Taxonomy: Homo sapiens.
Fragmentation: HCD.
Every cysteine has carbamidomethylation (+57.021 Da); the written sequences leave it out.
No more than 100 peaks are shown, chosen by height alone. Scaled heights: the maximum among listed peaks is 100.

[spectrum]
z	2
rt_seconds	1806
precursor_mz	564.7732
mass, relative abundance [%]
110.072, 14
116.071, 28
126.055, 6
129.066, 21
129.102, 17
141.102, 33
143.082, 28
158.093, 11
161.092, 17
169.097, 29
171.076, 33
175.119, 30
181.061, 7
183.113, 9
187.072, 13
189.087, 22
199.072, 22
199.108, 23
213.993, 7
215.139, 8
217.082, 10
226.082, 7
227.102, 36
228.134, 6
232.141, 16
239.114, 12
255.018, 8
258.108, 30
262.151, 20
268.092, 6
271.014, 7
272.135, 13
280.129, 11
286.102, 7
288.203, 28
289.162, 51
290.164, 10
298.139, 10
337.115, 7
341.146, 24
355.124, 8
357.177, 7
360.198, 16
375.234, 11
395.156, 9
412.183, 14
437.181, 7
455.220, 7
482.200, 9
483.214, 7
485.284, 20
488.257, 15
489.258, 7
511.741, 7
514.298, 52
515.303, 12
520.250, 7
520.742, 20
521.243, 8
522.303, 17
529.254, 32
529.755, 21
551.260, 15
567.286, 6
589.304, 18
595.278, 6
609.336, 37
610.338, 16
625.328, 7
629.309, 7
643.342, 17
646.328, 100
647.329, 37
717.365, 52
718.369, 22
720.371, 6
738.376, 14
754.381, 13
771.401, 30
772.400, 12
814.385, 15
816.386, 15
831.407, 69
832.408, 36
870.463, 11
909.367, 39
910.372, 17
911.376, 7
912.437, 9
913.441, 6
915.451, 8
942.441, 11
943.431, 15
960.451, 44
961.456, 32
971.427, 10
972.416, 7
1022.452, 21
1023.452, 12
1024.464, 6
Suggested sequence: APENAGTQQGR (very high)
Theoretical neutral mass: 1127.5319 Da | Precursor mass error: -0.1 ppm | Intensity explained: 42% | Protein match: Transcription factor E2F8 (E2F8, A0AVK6) | Taxon: Homo sapiens | Order not fixed by the main ion series: none
Interpreted peaks: y6 646.328 | y8 831.407 | y7 717.365 | y9 960.451 | y6 isotope 647.329 | y8 isotope 832.408 | a2 141.102 | y9 isotope 961.456 | y10^2 529.254 | y1 175.119 | b2 169.097 | internal-PEN 341.146 | y7 isotope 718.369 | y10^2 isotope 529.755 | y10-NH3^2 520.742 | y5 589.304 | y2 232.141 | y3 360.198 | y4 488.257 | y9-NH3 943.431 | y8-NH3 814.385 | b4 412.183 | b3-H2O 280.129 | y9-H2O 942.441 | y1-NH3 158.093 | b3 298.139 | b4-NH3 395.156 | y10-NH3^2 isotope 521.243 | y10-H2O^2 520.250 | y4 isotope 489.258